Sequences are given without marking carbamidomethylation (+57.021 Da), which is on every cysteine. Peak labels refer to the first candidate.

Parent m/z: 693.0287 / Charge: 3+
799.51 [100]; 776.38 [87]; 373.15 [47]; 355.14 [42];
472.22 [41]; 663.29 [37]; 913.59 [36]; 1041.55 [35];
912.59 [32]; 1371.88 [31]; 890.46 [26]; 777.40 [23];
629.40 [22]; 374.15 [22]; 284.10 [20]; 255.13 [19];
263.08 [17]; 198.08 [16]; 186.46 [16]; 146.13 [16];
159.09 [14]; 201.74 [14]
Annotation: 663.29 (y6) | 776.38 (y7 +L) | 1041.55 (b10)
Hits: {"ETLGVIEEGLFLLDSDAQK": "low, 60%"}
Neutral mass: 2076.064 Da

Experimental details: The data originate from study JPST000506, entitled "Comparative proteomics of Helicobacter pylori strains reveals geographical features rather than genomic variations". Recorded for this sample: organism: Helicobacter pylori. Proteolytic enzyme: trypsin.